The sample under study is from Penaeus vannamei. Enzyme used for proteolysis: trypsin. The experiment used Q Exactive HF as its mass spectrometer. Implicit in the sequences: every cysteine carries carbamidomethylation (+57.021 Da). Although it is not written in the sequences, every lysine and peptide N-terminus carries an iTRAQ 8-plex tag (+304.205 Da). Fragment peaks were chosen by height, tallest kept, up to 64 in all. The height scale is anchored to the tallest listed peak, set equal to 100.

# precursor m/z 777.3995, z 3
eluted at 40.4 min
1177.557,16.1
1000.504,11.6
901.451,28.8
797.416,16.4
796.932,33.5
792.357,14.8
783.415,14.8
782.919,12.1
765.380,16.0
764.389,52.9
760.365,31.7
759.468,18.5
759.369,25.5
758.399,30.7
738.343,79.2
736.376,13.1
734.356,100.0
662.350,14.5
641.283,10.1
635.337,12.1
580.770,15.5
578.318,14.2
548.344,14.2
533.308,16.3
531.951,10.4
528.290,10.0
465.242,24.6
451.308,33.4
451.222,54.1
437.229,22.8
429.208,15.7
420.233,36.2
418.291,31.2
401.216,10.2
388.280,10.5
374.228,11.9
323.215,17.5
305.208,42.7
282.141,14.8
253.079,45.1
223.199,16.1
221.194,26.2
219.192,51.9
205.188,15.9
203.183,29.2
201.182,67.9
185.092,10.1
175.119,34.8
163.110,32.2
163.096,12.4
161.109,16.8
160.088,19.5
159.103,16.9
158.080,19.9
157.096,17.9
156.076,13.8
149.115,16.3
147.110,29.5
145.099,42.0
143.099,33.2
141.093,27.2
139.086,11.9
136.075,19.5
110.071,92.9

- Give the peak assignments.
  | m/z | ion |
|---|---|
| 110.071 | H immonium |
| 738.343 | y7 |
| 451.222 | b5²⁺ |
| 764.389 | b4 |
| 305.208 | intact tag |
| 796.932 | b8²⁺ |
| 901.451 | b5 |
| 465.242 | b1 |
| 429.208 | internal PPSF |
| 580.770 | b7²⁺ |
| 282.141 | internal PPS |
| 578.318 | b2 |
| 635.337 | b3 |
| 1000.504 | b6 |
| 641.283 | y6 |

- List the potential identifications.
  CLGEHVCKPPSFFGS
Est. probability: 0.99
Competing matches: none